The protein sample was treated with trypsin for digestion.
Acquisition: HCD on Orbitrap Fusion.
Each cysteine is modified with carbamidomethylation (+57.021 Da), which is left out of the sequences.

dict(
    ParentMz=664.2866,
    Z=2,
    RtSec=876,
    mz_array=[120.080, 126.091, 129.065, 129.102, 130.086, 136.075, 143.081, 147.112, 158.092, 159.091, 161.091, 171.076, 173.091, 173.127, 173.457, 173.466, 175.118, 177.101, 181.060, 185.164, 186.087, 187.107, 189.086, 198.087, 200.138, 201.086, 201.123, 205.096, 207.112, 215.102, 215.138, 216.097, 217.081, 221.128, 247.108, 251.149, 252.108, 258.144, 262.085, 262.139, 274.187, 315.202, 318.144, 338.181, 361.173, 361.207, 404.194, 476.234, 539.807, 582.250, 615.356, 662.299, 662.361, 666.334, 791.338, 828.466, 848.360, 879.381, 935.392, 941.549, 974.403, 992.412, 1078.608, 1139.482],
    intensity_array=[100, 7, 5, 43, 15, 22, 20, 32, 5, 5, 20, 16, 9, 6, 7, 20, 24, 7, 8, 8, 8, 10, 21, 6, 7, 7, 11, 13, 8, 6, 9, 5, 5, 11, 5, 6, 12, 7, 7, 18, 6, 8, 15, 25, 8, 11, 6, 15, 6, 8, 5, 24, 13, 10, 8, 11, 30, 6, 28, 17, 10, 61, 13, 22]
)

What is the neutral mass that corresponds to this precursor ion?
Mass (neutral) 1326.559 Da, computed as (m/z − 1.00728) × 2.

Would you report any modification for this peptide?
No.

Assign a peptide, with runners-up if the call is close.
STFGSGEGEDVDK
Probability correct: 0.99

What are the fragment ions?
y1 +K 147.112 | y2 +D 262.139 | y3 +V 361.207 | y4 +D 476.234 | y6 +GE 662.299 | y7 +E 791.338 | y8 +G 848.360 | y9 +S 935.392 | y10 +G 992.412 | y11 +F 1139.482 | b2 +ST 189.086 | y1-H2O 129.102 | y1-NH3 130.086 | y10-H2O 974.403 | b2-H2O 171.076 | b3-H2O 318.144 | a2 161.091 | internal FG-CO 177.101 | internal DV-CO 187.107 | internal FG 205.096 | internal DV 215.102 | imm. F 120.080